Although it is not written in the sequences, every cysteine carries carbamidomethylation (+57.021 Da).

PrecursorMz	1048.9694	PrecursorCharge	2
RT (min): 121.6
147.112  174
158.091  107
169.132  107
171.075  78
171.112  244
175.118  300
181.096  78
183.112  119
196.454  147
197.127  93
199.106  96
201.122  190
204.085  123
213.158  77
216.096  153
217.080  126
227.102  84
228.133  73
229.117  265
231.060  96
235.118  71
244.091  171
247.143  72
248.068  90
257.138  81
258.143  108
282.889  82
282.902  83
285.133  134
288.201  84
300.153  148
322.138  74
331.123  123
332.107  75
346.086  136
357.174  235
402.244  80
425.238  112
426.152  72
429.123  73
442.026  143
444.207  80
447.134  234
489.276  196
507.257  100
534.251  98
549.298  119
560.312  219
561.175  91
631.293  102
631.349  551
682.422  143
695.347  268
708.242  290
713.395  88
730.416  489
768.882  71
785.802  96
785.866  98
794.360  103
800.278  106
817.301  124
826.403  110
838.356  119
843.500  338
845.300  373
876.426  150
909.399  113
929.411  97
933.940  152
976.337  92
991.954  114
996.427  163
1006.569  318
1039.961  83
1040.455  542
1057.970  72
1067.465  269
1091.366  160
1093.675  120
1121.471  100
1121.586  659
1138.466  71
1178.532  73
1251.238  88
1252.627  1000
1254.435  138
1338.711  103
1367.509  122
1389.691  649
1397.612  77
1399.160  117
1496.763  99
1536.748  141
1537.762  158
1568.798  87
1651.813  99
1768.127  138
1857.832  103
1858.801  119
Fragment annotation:
- y1 +R, 175.118
- y2 +L, 288.201
- y3 +N, 402.244
- y4 +S, 489.276
- y5 +A, 560.312
- y6 +A, 631.349
- y7 +V, 730.416
- y8 +I, 843.500
- y9 +Y, 1006.569
- y10 +D, 1121.586
- y11 +M, 1252.627
- y12 +H, 1389.691
- y12²⁺, 695.347
- y13 +F, 1536.748
- y13²⁺, 768.882
- y15²⁺ +TN, 876.426
- y16²⁺ +D, 933.940
- b2 +DD, 231.060
- b3 +D, 346.086
- b4 +T, 447.134
- b5 +N, 561.175
- b6 +F, 708.242
- b7 +H, 845.300
- b8 +M, 976.337
- b9 +D, 1091.366
- b10 +Y, 1254.435
- b11 +I, 1367.509
- y1-NH3, 158.091
- y7-NH3, 713.395
- b4-H2O, 429.123
- a7, 817.301
- parent-H2O²⁺, 1039.961
- parent-NH3²⁺, 1040.455
- int(VA), 171.112
- int(IV), 213.158
- int(TN), 216.096
- int(DT), 217.080
- int(NL), 228.133
- int(FH-CO), 257.138
- int(FH), 285.133
- int(DTN), 331.123
- int(DDT), 332.107
- y13 13C, 1537.762
Possible identities:
* DDDTNFHMDYIVAASNLR, probability 0.99
Monoisotopic mass: 2095.9269 Da | Share of listed intensity explained: 60% | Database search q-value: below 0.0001 | Protein: E1 ubiquitin-activating enzyme (uba7, A0A671XK77) | Observed mass: 2095.924 Da | Order not fixed by the main ion series: none

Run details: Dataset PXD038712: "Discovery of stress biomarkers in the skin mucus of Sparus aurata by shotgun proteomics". The sample was obtained from Sparus aurata. Conditions of this sample: material: skin mucus; treatment: hypoxia. Protein cleavage by trypsin. For these measurements the instrument was Q Exactive.